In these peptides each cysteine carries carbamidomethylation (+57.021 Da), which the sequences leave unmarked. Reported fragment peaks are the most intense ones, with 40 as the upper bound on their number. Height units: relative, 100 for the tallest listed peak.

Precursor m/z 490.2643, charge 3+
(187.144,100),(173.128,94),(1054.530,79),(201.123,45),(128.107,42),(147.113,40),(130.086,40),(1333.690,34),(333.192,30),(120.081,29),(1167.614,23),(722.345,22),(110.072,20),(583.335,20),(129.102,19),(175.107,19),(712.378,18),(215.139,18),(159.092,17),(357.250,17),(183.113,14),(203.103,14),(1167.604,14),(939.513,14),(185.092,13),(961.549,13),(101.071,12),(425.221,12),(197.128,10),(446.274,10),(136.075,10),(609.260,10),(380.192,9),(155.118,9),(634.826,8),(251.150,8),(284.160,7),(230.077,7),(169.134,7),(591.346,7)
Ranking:
  VTTLDNLEHLWK | confident
Monoisotopic mass: 1467.7722 Da; Intensity explained: 74%; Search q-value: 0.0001; Organism: Danio rerio; Neutral mass: 1467.771 Da
What each peak is:
(187.144,100) [internal TL-CO],(173.128,94) [a2],(1054.530,79) [y8],(201.123,45) [b2],(128.107,42) [unknown],(147.113,40) [y1],(130.086,40) [y1-NH3],(1333.690,34) [unknown],(333.192,30) [y2],(120.081,29) [unknown],(1167.614,23) [y9],(722.345,22) [unknown],(110.072,20) [imm(H)],(583.335,20) [y4],(129.102,19) [y1-H2O],(175.107,19) [internal TT-CO],(712.378,18) [y5],(215.139,18) [internal TL],(159.092,17) [imm(W)],(357.250,17) [unknown],(183.113,14) [b2-H2O],(203.103,14) [internal TT],(1167.604,14) [unknown],(939.513,14) [y7],(185.092,13) [internal TT-H2O],(961.549,13) [unknown],(101.071,12) [unknown],(425.221,12) [unknown],(197.128,10) [internal TL-H2O],(446.274,10) [y3],(136.075,10) [unknown],(609.260,10) [unknown],(380.192,9) [internal LEH],(155.118,9) [unknown],(634.826,8) [unknown],(251.150,8) [internal HL],(284.160,7) [b3-H2O],(230.077,7) [internal DN],(169.134,7) [unknown],(591.346,7) [unknown]

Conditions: Species sampled: Danio rerio. Sample details: material: larval heads. Protease for the digest: trypsin. For these measurements the instrument was Q Exactive. Processing: isotope clusters collapsed and converted to charge 1; other peaks left as measured.